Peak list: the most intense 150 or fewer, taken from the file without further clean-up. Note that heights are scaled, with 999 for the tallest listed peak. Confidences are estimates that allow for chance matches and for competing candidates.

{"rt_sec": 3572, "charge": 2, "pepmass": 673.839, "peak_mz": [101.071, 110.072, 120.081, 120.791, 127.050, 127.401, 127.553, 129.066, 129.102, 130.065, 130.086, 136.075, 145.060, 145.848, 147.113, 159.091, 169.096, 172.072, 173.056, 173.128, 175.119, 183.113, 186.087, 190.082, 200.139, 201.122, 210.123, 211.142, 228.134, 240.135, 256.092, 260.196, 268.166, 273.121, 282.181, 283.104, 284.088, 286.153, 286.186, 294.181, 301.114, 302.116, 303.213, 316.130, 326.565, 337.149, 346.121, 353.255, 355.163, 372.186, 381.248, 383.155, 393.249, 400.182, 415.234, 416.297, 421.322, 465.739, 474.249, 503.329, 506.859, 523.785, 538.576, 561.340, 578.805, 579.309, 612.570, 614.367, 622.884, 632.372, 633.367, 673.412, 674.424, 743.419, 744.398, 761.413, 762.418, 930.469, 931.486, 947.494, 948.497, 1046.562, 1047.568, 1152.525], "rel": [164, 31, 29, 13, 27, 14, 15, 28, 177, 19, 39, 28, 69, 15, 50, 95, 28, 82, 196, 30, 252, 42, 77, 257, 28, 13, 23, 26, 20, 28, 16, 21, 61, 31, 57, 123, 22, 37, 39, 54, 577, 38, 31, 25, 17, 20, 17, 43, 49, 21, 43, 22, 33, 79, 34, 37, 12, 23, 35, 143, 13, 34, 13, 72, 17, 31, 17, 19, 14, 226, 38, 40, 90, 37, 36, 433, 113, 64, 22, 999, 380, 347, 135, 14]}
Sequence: N[Deamidated]GQVWEESLKR
Probability correct: 90%
Competing matches: NGQ[Deamidated]VWEESLKR (prob. 5%)
Too few site-determining ions to place the modification firmly.
Monoisotopic mass: 1345.6626 Da; Intensity explained: 73%; Source protein: Lactoperoxidase (LPO, P22079); Stretches of unproven order: N1-G2
Assignments, assuming the first: y7+ 947.494, b3+ 301.114, y6+ 761.413, y7+ iso1 948.497, y8+ 1046.562, y1+ 175.119, y5+ 632.372, b2+ 173.056, imm(Q) 101.071, y4+ 503.329, y8+ iso1 1047.568, b3-H2O+ 283.104, y6+ iso1 762.418, imm(W) 159.091, b4+ 400.182, internal GQ 186.087, a2+ 145.060, y7-NH3+ 930.469, internal SL-H2O 183.113, y2-NH3+ 286.186, b3+ iso1 302.116, y3+ 416.297, internal VW 286.153, y7++ 474.249, y8++ 523.785, a3+ 273.121, y2+ 303.213, internal SL-CO 173.128, internal QV-CO 200.139, internal WE 316.130, y7-NH3++ 465.739, b3-NH3+ 284.088, b4-NH3+ 383.155, a4+ 372.186, internal QV 228.134, y5-H2O+ 614.367, y9-H2O++ 578.805, internal SL 201.122

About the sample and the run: The sample was obtained from Homo sapiens. Protease for the digest: trypsin. Fragmentation was carried out by HCD.